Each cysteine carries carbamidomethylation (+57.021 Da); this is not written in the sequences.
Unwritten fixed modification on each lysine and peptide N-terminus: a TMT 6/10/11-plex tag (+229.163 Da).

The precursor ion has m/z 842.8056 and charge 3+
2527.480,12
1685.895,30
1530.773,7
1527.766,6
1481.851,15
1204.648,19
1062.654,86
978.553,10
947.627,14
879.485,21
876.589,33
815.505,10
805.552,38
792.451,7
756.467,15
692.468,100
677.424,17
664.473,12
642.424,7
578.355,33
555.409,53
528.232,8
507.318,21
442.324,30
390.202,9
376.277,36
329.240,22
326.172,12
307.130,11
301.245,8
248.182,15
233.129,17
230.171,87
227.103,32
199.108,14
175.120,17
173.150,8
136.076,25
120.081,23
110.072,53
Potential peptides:
- VLLHLAADPYPEVSDVAMK | high, 99%
Calculated monoisotopic mass: 2525.3969 Da; Bond coverage: 16 of 18; Source protein: Regulatory-associated protein of mTOR (RPTOR, Q8N122); Location: 814-832; Species: Homo sapiens; Measured neutral mass: 2525.395 Da
What each peak is:
2527.480,12 (n/a)
1685.895,30 (n/a)
1530.773,7 (n/a)
1527.766,6 (n/a)
1481.851,15 (n/a)
1204.648,19 (y(9))
1062.654,86 (b(8))
978.553,10 (y(7))
947.627,14 (b(7))
879.485,21 (y(6))
876.589,33 (b(6))
815.505,10 (n/a)
805.552,38 (b(5))
792.451,7 (y(5))
756.467,15 (n/a)
692.468,100 (b(4))
677.424,17 (y(4))
664.473,12 (a(4))
642.424,7 (n/a)
578.355,33 (y(3))
555.409,53 (b(3))
528.232,8 (internal-PEVSD)
507.318,21 (y(2))
442.324,30 (b(2))
390.202,9 (n/a)
376.277,36 (y(1))
329.240,22 (b(1))
326.172,12 (internal-PEV)
307.130,11 (n/a)
301.245,8 (a(1))
248.182,15 (n/a)
233.129,17 (n/a)
230.171,87 (tag ion)
227.103,32 (internal-PE)
199.108,14 (internal-PE-CO)
175.120,17 (n/a)
173.150,8 (n/a)
136.076,25 (immonium Y)
120.081,23 (n/a)
110.072,53 (immonium H)

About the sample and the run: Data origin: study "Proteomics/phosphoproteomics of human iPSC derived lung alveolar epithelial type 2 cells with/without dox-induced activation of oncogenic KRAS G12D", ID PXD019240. organism=Homo sapiens. Cleaved with trypsin. Mass spectrometer used: Q Exactive HF-X. Processing: isotope clusters collapsed and converted to charge 1; other peaks left as measured.